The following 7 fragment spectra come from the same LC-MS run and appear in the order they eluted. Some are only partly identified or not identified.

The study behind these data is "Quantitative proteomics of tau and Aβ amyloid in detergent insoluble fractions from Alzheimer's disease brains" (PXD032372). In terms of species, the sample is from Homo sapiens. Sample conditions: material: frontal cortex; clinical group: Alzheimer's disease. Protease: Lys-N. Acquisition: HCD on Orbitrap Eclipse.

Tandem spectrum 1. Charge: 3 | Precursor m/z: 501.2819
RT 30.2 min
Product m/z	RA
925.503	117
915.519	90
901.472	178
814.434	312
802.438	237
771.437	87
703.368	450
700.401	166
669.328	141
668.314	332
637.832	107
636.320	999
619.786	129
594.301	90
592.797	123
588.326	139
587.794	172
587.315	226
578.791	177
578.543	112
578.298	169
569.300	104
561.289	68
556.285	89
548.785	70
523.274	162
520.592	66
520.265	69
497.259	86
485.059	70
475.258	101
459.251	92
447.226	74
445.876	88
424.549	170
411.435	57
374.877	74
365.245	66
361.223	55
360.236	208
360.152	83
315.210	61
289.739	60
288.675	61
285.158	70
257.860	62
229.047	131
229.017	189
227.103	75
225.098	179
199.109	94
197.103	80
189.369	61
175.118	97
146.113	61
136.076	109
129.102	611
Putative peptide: KVSGSQIVDIDK[Carbamidomethyl]R
Chance of being right: 0.70
Measured neutral mass: 1500.824 Da
Fragment matches: 175.118 y1 | 285.158 b6-H2O++ | 360.152 int. SGSQ | 360.236 y2 | 459.251 b5 | 475.258 y3 | 569.300 b6-H2O | 587.315 b6 | 637.832 y11++ | 700.401 b7 | 703.368 y5 | 802.438 y6 | 915.519 y7

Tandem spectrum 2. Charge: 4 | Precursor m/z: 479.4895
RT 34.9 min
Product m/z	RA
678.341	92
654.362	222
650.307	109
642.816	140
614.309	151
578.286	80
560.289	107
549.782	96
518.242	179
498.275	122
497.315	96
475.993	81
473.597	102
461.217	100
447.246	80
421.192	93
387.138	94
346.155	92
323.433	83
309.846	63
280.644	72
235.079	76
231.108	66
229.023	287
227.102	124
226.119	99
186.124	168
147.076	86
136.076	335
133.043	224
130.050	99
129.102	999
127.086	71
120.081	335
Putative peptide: KAVGDK[Carbamidomethyl]LPEC[Carbamidomethyl]EAVC[Carbamidomethyl]GKP
Chance of being right: 0.10
Alternatives: KAVGD[Carbamidomethyl]KLPEC[Carbamidomethyl]EAVC[Carbamidomethyl]GKP (confidence 0.10); KAVGDKLPE[Carbamidomethyl]C[Carbamidomethyl]EAVC[Carbamidomethyl]GKP (confidence 0.05)
These differ only in where the modification sits.
Measured neutral mass: 1913.929 Da
Fragment matches, taking the likeliest candidate: 133.043 C(cam) immonium | 231.108 y4++ | 280.644 y5++ | 461.217 y4 | 498.275 b9++ | 560.289 y5 | 578.286 b10++ | 642.816 b11++ | 678.341 b12++

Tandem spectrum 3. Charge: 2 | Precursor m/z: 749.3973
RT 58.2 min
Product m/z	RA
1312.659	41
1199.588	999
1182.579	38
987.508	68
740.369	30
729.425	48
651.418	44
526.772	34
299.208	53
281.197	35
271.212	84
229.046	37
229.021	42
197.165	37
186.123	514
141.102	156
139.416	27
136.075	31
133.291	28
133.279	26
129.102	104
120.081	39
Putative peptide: GKIPDEELRQALE
Chance of being right: 0.90
Formula: C64H108N18O23
Share of listed intensity explained: 72%
Measured neutral mass: 1496.780 Da
Specificity: one end was not made by the enzyme
Order taken from the database: G1-K2, P4-D5, L8-E13
Fragment matches: 186.123 b2 | 271.212 a3 | 281.197 b3-H2O | 299.208 b3 | 729.425 y6 | 987.508 y8 | 1199.588 y10

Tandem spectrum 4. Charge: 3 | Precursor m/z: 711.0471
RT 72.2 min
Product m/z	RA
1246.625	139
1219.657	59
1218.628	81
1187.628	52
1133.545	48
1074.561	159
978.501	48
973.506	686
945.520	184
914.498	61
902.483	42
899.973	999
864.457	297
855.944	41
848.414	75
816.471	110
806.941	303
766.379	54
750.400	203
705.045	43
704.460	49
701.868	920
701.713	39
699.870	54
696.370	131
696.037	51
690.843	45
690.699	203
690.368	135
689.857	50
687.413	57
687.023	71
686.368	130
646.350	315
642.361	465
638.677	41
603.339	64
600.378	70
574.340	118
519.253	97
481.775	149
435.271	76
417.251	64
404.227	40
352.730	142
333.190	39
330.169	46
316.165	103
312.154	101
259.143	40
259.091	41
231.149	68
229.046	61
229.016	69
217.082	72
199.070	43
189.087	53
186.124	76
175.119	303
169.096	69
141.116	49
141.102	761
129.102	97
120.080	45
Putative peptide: [Carbamidomethyl]-KFADLTDAAARNAELLRQA
Chance of being right: 0.50
Alternatives: K[Carbamidomethyl]FADLTDAAARNAELLRQA (confidence 0.35)
These differ only in where the modification sits.
Measured neutral mass: 2130.119 Da
Fragment matches, taking the likeliest candidate: 120.080 F immonium | 186.124 b1 | 189.087 int. TD-CO | 199.070 int. TD-H2O | 217.082 int. TD | 316.165 b2-NH3 | 333.190 b2 | 404.227 b3 | 519.253 b4 | 600.378 y5 | 642.361 y12++ | 699.870 y13++ | 701.868 b13++ | 705.045 p-H2O+++ | 750.400 y14++ | 766.379 b14++ | 806.941 y15++ | 848.414 b7 | 855.944 y16-NH3++ | 864.457 y16++ | 899.973 y17++ | 914.498 y8 | 973.506 y18++

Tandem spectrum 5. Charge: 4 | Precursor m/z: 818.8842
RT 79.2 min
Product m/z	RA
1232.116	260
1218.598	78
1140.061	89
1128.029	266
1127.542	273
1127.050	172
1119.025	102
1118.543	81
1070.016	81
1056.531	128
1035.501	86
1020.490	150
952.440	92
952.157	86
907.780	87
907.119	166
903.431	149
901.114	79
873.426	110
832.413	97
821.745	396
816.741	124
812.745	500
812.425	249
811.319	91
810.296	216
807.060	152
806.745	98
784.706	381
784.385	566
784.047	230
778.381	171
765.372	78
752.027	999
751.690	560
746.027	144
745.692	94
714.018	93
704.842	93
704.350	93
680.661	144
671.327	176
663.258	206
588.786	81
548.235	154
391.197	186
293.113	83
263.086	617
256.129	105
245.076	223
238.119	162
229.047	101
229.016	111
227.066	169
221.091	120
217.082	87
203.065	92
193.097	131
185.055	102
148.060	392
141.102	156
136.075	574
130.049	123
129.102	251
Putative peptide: KPFPWGDGNH[Carbamidomethyl]TLFHNPHVNPLPTGYEDE
Chance of being right: 0.15
Alternatives: KPFPWGD[Carbamidomethyl]GNHTLFHNPHVNPLPTGYEDE (confidence 0.10); KPFPWGDGNHTLFH[Carbamidomethyl]NPHVNPLPTGYEDE (confidence 0.05)
These differ only in where the modification sits.
Measured neutral mass: 3271.508 Da
Fragment matches, taking the likeliest candidate: 130.049 y1-H2O | 136.075 Y immonium | 148.060 y1 | 238.119 int. PTG-H2O | 245.076 y2-H2O | 256.129 int. PTG | 263.086 y2 | 548.235 int. PTGYE | 680.661 b17+++ | 704.350 b12++ | 751.690 b19+++ | 752.027 b19+++ M+1 | 784.047 b20+++ | 784.385 b20+++ M+1 | 821.745 b21+++ | 903.431 b15++ | 1020.490 b17++ | 1070.016 b18++ | 1118.543 b19-NH3++ | 1127.050 b19++ | 1127.542 b19++ M+1 | 1232.116 b21++

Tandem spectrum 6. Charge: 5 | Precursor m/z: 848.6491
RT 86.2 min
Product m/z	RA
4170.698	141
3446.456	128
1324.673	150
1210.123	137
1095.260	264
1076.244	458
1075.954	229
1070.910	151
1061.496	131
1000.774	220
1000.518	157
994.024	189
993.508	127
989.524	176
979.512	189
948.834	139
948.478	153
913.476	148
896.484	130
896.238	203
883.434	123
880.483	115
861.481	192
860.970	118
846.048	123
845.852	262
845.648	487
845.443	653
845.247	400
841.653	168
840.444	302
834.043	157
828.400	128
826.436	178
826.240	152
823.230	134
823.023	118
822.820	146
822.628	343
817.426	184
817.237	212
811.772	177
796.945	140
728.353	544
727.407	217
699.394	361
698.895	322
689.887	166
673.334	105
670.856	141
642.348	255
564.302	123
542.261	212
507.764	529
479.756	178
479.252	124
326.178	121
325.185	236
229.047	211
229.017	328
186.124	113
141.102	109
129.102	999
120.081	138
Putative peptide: KLLEGEENRITIPVQTFSNLQIRETSLDTK[Carbamidomethyl]SVSEGHL
Chance of being right: 0.20
Alternatives: KLLEGEENRITIPVQTFSNLQIRETSLD[Carbamidomethyl]TKSVSEGHL (confidence 0.10); KLLEGEENRITIPVQTFSNLQIRE[Carbamidomethyl]TSLDTKSVSEGHL (confidence 0.05)
These differ only in where the modification sits.
Measured neutral mass: 4238.209 Da
Fragment matches, taking the likeliest candidate: 120.081 F immonium | 325.185 int. PVQ | 326.178 y3 | 507.764 y9++ | 542.261 y5 | 642.348 b11++ | 689.887 b12-H2O++ | 698.895 b12++ | 699.394 b12++ M+1 | 728.353 y7 | 796.945 b14++ | 823.023 y36^5 | 823.230 y36^5 M+1 | 840.444 y22+++ | 845.247 p-NH3^5 | 845.443 p-NH3^5 M+1 | 845.648 p-NH3^5 M+2 | 845.852 p-NH3^5 M+3 | 860.970 b15++ | 913.476 b8 | 948.478 y25+++

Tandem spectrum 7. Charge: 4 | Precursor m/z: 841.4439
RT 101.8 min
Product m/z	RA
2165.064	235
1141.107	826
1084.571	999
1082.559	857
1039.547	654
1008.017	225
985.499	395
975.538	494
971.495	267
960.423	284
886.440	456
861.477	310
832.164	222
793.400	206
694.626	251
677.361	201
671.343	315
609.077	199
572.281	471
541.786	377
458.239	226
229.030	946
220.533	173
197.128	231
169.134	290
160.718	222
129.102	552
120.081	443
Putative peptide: KGVGIISEGNETVEDIAARLN[Deamidated]IPVSQVNPRDA
Chance of being right: 0.60
Alternatives: KGVGIISEGN[Deamidated]ETVEDIAARLNIPVSQVNPRDA (confidence 0.15)
These differ only in where the modification sits.
Measured neutral mass: 3361.746 Da
Fragment matches, taking the likeliest candidate: 169.134 int. PV-CO | 197.128 int. PV | 458.239 y4 | 541.786 y10++ | 572.281 y5 | 671.343 y6 | 861.477 y16++ | 886.440 y8 | 975.538 y18++ | 985.499 y9 | 1082.559 y10 | 1084.571 b11 | 1141.107 b22++